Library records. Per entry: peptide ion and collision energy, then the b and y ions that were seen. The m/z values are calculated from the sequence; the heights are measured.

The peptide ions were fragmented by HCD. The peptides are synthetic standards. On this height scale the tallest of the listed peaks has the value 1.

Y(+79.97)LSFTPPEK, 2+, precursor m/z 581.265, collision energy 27
147.113 0.03 "y1"
357.121 0.28 "b2"
373.208 0.08 "y3"
444.153 0.16 "b3"
459.750 0.01 "y8^2"
470.261 0.71 "y4"
571.309 0.34 "y5"
591.221 0.02 "b4"
692.269 0.06 "b5"
718.377 0.19 "y6"
805.409 1.00 "y7"
918.493 0.04 "y8"

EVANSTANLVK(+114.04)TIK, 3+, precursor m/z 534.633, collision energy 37
147.113 0.29 "y1"
229.118 0.13 "b2"
260.197 0.11 "y2"
300.155 0.04 "b3"
351.729 0.02 "y5^2"
361.245 0.36 "y3"
408.271 0.03 "y6^2"
414.198 0.03 "b4"
501.230 0.02 "b5"
594.851 0.02 "y10^2"
602.278 0.01 "b6"
603.382 1.00 "y4"
673.315 0.02 "b7"
702.451 0.72 "y5"
787.358 0.02 "b8"
815.535 0.28 "y6"
900.442 0.02 "b9"
929.578 0.31 "y7"
1000.615 0.24 "y8"
1101.663 0.07 "y9"
1188.695 0.05 "y10"

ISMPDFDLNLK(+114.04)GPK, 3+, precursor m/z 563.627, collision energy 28
201.123 0.11 "b2"
244.166 0.02 "y2"
301.187 0.11 "y3"
385.730 0.01 "y6^2"
442.272 0.02 "y7^2"
543.325 0.09 "y4"
573.319 0.02 "y9^2"
630.833 0.02 "y10^2"
656.409 0.05 "y5"
679.359 1.00 "y11^2"
744.879 0.27 "y12^2"
770.452 0.11 "y6"
788.395 0.09 "y13^2"
806.339 0.03 "b7"
883.536 0.05 "y7"
998.563 0.05 "y8"
1145.631 0.04 "y9"
1260.658 0.03 "y10"
1357.711 0.04 "y11"

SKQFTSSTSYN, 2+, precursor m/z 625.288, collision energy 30
133.061 1.00 "y1"
216.134 0.17 "b2"
296.124 0.52 "y2"
344.193 0.12 "b3"
383.156 0.08 "y3"
484.204 0.06 "y4"
491.261 0.17 "b4"
559.262 0.03 "b10^2"
571.236 0.04 "y5"
592.309 0.12 "b5"
658.268 0.06 "y6"
679.341 0.11 "b6"
759.316 0.04 "y7"
766.373 0.08 "b7"
867.421 0.07 "b8"
954.453 0.26 "b9"
1117.516 0.12 "b10"

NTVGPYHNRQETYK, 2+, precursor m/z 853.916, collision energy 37
147.113 0.47 "y1"
216.098 1.00 "b2"
310.176 0.30 "y2"
315.166 0.19 "b3"
411.224 0.23 "y3"
538.268 0.10 "y8^2"
668.325 0.18 "y5"
696.836 0.26 "y11^2"
699.331 0.10 "b12^2"
746.371 0.13 "y12^2"
938.469 0.27 "y7"
1075.528 0.31 "y8"
1238.591 0.16 "y9"
1335.644 0.30 "y10"
1392.666 0.81 "y11"
1491.734 0.14 "y12"

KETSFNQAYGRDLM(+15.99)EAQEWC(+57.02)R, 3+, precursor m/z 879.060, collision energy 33
175.119 1.00 "y1"
258.145 0.67 "b2"
335.150 0.17 "y2"
359.193 0.27 "b3"
446.225 0.10 "b4"
521.229 0.73 "y3"
593.293 0.13 "b5"
650.271 0.20 "y4"
699.326 0.13 "b12^2"
707.336 0.17 "b6"
778.330 0.30 "y5"
783.843 0.33 "y12^2"
829.386 0.10 "b14^2"
835.394 0.10 "b7"
849.367 0.70 "y6"
865.375 0.27 "y13^2"
900.893 0.37 "y14^2"
906.432 0.10 "b8"
964.923 0.27 "y15^2"
978.410 0.33 "y7"
1021.944 0.27 "y16^2"
1095.478 0.23 "y17^2"
1138.994 0.30 "y18^2"
1189.518 0.53 "y19^2"
1254.039 0.37 "y20^2"

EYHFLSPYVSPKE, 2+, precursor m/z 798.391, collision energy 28
148.060 0.26 "y1"
276.155 0.26 "y2"
373.208 0.91 "y3"
430.172 1.00 "b3"
460.240 0.65 "y4"
559.309 0.18 "y5"
577.241 0.45 "b4"
652.338 0.75 "y11^2"
690.325 0.34 "b5"
733.869 0.12 "y12^2"
777.357 0.30 "b6"
819.425 0.36 "y7"
906.457 0.54 "y8"
1019.541 0.58 "y9"
1037.473 0.13 "b8"
1136.541 0.14 "b9"
1166.609 0.54 "y10"
1223.573 0.19 "b10"

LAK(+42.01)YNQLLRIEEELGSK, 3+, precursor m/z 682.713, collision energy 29
147.113 0.03 "y1"
185.128 0.10 "b2"
234.145 0.03 "y2"
291.166 0.05 "y3"
355.234 0.17 "b3"
404.250 0.04 "y4"
530.785 0.05 "y9^2"
533.293 0.03 "y5"
587.327 0.07 "y10^2"
643.869 0.04 "y11^2"
662.336 0.02 "y6"
707.899 0.06 "y12^2"
760.399 0.01 "b6"
764.920 0.34 "y13^2"
791.378 0.02 "y7"
846.452 1.00 "y14^2"
904.462 0.02 "y8"
931.505 0.67 "y15^2"
967.023 0.42 "y16^2"